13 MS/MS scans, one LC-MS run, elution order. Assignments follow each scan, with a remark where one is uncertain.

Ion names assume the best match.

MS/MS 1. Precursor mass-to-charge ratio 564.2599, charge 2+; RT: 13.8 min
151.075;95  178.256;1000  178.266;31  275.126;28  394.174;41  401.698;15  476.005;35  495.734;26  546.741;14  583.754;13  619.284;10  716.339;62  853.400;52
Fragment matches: {"b2": 275.13, "b3-H2O": 394.17, "b7++": 401.70, "y9++": 495.73, "y6": 619.28, "y7": 716.34, "y8": 853.40}
Proposed sequence: HHHPGHVGSY
How sure: confident
Mods: none
Protein match: Zinc finger protein ZIC 1 (ZIC1, Q15915)

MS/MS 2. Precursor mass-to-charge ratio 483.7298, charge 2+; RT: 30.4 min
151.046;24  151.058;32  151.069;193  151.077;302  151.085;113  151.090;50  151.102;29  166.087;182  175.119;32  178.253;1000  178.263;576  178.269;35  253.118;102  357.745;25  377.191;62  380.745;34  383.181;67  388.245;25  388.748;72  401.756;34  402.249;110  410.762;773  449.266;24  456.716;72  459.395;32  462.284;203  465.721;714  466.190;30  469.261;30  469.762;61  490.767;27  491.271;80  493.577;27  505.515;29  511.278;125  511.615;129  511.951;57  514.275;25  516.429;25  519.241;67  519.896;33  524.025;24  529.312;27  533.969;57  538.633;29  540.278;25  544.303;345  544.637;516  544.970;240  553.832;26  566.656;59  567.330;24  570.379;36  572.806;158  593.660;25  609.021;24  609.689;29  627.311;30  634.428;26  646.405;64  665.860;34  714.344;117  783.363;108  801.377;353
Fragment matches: {"y1": 166.09, "y2": 253.12, "b5": 540.28, "b6": 627.31, "b7": 714.34, "b8-H2O": 783.36, "b8": 801.38}
Proposed sequence: SHLTTSSSF
How sure: probable
Mods: none
Protein match: Phospholipid-transporting ATPase IF (ATP11B, Q9Y2G3)

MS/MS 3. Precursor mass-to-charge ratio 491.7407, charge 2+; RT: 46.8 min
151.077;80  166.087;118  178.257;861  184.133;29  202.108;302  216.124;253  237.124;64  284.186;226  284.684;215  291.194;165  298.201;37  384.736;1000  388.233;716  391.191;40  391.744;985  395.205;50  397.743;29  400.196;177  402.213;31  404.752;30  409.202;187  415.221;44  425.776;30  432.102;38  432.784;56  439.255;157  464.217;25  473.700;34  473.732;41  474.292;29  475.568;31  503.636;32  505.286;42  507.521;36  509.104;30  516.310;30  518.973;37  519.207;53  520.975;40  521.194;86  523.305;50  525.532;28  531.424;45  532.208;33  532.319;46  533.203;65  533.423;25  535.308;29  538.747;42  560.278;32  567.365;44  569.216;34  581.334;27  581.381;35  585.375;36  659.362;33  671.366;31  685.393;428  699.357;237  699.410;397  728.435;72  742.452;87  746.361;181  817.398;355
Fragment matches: {"y1": 166.09, "y2": 237.12, "b8-H2O++": 400.20, "b8++": 409.20, "b6": 560.28, "b7": 746.36, "b8": 817.40}
Proposed sequence: GRTGTSWAF
How sure: probable
Mods: none
Protein match: Sodium/potassium-transporting ATPase subunit beta-2 (ATP1B2, P14415)

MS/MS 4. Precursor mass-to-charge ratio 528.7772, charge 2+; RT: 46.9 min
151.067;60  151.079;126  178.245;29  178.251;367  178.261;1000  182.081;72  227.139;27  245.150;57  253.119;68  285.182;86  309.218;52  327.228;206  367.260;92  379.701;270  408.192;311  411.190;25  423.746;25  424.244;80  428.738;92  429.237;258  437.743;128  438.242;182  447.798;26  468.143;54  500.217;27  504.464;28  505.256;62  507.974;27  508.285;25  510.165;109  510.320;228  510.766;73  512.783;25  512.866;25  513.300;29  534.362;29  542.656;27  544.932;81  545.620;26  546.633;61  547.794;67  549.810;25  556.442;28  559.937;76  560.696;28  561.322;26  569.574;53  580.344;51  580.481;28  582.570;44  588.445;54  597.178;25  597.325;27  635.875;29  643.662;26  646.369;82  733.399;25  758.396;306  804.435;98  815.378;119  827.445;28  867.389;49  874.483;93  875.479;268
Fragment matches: {"y1": 182.08, "y2": 253.12, "y4": 411.19, "b8-H2O++": 429.24, "b8++": 438.24, "b5": 646.37, "b6": 733.40, "b7": 804.44, "y7": 827.45, "b8": 875.48}
Proposed sequence: TQRLFSAAY
How sure: confident
Mods: none
Protein match: Probable oxidoreductase PXDNL (PXDNL, A1KZ92)

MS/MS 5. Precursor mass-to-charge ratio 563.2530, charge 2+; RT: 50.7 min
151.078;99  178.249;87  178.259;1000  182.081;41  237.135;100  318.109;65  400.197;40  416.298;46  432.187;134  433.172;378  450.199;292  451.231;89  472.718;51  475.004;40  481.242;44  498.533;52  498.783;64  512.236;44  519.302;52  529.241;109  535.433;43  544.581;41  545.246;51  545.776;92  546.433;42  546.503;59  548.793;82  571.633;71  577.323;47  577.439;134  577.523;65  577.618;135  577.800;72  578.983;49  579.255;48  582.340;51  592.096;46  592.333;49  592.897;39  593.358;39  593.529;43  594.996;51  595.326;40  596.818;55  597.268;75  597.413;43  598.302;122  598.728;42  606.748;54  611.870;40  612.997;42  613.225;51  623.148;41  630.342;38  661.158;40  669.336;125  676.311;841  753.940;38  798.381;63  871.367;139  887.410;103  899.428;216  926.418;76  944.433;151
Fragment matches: {"y1": 182.08, "b2": 237.14, "b3": 400.20, "y4-H2O": 432.19, "y4-NH3": 433.17, "y4": 450.20, "b8++": 472.72, "b4": 529.24, "y5": 597.27, "b5": 676.31, "y7-H2O": 871.37, "b7": 887.41, "b8-H2O": 926.42, "b8": 944.43}
Proposed sequence: VHYEFPNGY
How sure: confident
Mods: none
Protein match: Actin-like protein 6A (ACTL6A, O96019)
Further peaks fit a co-eluting peptide: QVTEAFREF/2 at m/z 563.78, with y3 451.23, y4 598.30, y5 669.34, y6 798.38, y7 899.43

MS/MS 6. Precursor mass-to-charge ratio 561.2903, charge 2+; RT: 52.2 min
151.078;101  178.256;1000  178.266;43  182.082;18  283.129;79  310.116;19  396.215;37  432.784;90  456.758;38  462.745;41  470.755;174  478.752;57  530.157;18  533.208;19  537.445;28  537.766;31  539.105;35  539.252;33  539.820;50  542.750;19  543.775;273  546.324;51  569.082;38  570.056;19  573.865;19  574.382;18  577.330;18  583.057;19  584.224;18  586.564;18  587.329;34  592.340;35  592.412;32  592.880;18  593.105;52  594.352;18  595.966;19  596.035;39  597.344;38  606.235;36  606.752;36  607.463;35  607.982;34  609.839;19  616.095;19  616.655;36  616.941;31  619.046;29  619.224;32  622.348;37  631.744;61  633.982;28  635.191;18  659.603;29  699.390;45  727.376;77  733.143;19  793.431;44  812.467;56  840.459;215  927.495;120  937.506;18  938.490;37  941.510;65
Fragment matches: {"y1": 182.08, "b3": 310.12, "b8++": 470.76, "y5": 699.39, "b7": 793.43, "y6": 812.47, "y7": 927.50}
Proposed sequence: GHDITRLFY
How sure: probable
Mods: none
Protein match: DNA-directed RNA polymerase II subunit RPB1 (POLR2A, P24928)
Further peaks fit a co-eluting peptide: DVRENIITY/2 at m/z 561.79, with y2 283.13, y3 396.22, b6 727.38, b7 840.46, b8 941.51

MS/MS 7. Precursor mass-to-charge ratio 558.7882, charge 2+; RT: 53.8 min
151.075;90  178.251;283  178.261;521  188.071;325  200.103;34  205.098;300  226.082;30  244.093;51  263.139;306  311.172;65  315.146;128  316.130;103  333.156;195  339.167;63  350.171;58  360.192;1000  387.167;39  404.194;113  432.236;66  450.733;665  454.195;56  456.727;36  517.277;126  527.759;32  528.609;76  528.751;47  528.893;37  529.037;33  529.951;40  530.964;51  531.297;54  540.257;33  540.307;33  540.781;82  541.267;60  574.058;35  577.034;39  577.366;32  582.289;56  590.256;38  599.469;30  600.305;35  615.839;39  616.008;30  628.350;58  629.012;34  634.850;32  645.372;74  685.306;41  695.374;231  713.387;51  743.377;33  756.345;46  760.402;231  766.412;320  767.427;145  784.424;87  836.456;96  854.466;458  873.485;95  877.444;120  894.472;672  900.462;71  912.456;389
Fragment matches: {"y1": 205.10, "b2-H2O": 226.08, "b2": 244.09, "y2-H2O": 315.15, "y2-NH3": 316.13, "y2": 333.16, "b3-H2O": 339.17, "y3-NH3": 387.17, "y3": 404.19, "b4-H2O": 454.20, "y4": 517.28, "b5-H2O": 582.29, "b5": 600.31, "y5-NH3": 628.35, "y5": 645.37, "b6-H2O": 695.37, "b6": 713.39, "y6-NH3": 743.38, "y6": 760.40, "b7-H2O": 766.41, "b7": 784.42, "y7": 873.49, "b8-H2O": 894.47}
Proposed sequence: ENIDKIAQW
How sure: confident
Mods: none

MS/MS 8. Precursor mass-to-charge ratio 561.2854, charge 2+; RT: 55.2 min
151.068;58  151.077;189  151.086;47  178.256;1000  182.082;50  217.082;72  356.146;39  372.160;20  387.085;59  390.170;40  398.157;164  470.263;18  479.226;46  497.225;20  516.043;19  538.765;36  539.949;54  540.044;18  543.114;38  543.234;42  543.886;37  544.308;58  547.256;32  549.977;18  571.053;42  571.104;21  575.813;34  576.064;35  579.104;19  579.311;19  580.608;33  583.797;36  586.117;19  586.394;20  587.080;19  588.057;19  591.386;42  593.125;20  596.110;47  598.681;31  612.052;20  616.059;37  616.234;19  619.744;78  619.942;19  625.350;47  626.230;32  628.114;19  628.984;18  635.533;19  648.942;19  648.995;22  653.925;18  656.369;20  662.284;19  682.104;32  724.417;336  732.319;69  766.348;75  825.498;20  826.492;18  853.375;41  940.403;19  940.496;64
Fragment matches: {"y1": 182.08, "y3": 398.16, "y4": 497.23, "b5": 625.35, "b6": 724.42, "b8": 940.50}
Proposed sequence: QHVFLVSEY
How sure: likely
Further peaks fit a co-eluting peptide: ELM[Oxidation]YGGVSSY/2 at m/z 561.24, with y3 356.15, b3 390.17, y7 732.32, b7 766.35, b8 853.38

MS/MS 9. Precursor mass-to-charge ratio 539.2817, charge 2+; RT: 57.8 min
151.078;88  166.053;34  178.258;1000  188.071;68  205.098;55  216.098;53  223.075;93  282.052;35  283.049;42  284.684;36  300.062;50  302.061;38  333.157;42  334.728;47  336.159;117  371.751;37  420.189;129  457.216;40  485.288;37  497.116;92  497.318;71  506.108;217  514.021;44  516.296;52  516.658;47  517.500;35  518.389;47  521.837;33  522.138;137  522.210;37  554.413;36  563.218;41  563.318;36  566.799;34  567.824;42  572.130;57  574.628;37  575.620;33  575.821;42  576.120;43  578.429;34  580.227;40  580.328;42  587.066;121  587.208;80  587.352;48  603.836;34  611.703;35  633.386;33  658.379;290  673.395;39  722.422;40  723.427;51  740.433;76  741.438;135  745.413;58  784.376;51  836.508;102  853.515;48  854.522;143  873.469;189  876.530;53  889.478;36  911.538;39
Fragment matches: {"y1": 205.10, "y2": 333.16, "y3": 420.19, "b6": 658.38, "b7": 745.41, "b8": 873.47, "y7": 889.48}
Proposed sequence: STKDLLSQW
How sure: confident
Mods: none
Protein match: Solute carrier family 25 member 35 (SLC25A35, Q3KQZ1)

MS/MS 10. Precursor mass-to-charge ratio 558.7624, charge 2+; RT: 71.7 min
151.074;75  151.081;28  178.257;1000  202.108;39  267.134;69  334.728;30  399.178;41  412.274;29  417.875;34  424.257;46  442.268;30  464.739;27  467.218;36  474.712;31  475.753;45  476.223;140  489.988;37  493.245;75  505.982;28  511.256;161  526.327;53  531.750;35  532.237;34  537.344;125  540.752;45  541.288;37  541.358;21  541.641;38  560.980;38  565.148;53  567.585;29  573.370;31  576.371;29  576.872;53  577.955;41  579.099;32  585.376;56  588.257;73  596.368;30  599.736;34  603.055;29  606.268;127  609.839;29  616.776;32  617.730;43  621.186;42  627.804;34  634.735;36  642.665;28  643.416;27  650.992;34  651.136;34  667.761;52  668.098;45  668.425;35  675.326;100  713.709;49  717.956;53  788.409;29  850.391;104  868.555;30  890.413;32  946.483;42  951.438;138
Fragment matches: {"y2": 267.13, "b8-H2O++": 467.22, "b8++": 476.22, "y4-H2O": 493.25, "y4": 511.26, "b5-H2O": 588.26, "b5": 606.27, "b7": 850.39, "y7-H2O": 890.41, "b8": 951.44}
Proposed sequence: AHFSYPFTF
How sure: probable
Mods: none
Protein match: Tectonic-like complex member MKS1 (MKS1, Q9NXB0)
Further peaks fit a co-eluting peptide: GIGTLIYGHW/2 at m/z 558.80, with y3 399.18, b5 442.27, y5 675.33, y6 788.41, y8 946.48

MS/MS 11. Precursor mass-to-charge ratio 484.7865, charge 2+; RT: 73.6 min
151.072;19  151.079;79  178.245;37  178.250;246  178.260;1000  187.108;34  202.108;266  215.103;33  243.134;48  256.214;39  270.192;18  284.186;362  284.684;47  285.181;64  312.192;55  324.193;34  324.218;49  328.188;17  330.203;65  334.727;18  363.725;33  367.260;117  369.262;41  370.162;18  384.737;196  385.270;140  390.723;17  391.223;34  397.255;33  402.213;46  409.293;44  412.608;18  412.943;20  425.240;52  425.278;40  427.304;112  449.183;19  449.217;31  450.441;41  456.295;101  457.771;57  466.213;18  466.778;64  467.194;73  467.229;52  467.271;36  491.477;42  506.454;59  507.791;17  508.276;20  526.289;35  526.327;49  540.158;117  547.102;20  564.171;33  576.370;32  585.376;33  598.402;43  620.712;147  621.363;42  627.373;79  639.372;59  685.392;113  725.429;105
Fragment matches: {"y3-H2O": 312.19, "b3": 328.19, "y3": 330.20, "b4": 425.24, "y4-H2O": 425.28, "b5-H2O": 508.28, "b5": 526.29, "y5-H2O": 526.33, "b6-H2O": 621.36, "b6": 639.37}
Proposed sequence: LVDPTLTPL
How sure: probable
Mods: none
Protein match: Regulating synaptic membrane exocytosis protein 1 (RIMS1, Q86UR5)

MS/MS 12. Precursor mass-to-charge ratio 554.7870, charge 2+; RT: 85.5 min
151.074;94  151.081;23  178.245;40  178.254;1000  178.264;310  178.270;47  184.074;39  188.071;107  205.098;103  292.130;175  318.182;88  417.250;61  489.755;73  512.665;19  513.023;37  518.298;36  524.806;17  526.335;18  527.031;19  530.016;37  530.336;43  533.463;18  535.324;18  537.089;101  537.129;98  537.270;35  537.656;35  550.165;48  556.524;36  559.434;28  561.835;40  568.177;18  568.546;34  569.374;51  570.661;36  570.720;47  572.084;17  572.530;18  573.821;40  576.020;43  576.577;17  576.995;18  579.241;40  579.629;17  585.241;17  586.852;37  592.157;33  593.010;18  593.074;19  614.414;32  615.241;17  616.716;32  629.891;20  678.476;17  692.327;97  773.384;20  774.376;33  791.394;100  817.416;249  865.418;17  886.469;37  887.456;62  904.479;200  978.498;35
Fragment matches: {"y1": 205.10, "b2": 292.13, "y2": 318.18, "y3": 417.25, "y4": 530.34, "b5": 579.24, "b6": 692.33, "b7-H2O": 773.38, "b7-NH3": 774.38, "b7": 791.39, "b8-H2O": 886.47, "b8-NH3": 887.46, "b8": 904.48}
Proposed sequence: YQDTALVLW
How sure: confident
Mods: none
Protein match: Striated muscle preferentially expressed protein kinase (SPEG, Q15772)

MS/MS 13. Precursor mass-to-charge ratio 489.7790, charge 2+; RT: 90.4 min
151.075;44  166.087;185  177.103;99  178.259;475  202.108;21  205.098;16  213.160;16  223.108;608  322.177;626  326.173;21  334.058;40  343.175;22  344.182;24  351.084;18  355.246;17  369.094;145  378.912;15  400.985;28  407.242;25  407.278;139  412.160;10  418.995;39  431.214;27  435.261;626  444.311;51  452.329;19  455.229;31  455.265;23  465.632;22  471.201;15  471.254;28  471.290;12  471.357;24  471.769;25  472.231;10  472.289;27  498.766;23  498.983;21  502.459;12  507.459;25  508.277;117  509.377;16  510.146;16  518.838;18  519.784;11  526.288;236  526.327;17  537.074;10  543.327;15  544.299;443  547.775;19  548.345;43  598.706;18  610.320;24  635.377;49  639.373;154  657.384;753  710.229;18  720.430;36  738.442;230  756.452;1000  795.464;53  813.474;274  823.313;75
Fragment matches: {"y1": 166.09, "y2-H2O": 205.10, "int(LV)": 213.16, "y2": 223.11, "y3": 322.18, "b3-H2O": 326.17, "b3": 344.18, "b4": 431.21, "y4": 435.26, "b5-H2O": 526.29, "b5": 544.30, "y5": 548.35, "y6": 635.38, "b6-H2O": 639.37, "b6": 657.38, "b7-H2O": 738.44, "b7": 756.45, "b8-H2O": 795.46, "b8": 813.47}
Proposed sequence: ETISLLVGF
How sure: confident
Mods: none
Protein match: Dystrophia myotonica WD repeat-containing protein (DMWD, Q09019)

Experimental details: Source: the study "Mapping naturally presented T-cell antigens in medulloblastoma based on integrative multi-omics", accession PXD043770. organism=Homo sapiens. Experimental condition: material: brain tumor tissue; clinical group: medulloblastoma; extract: HLA class I immunoprecipitation (W6/32). Was there a digestion step? No, the peptides were measured without protease treatment. Mass spectrometer Orbitrap Fusion Lumos, fragmentation CID.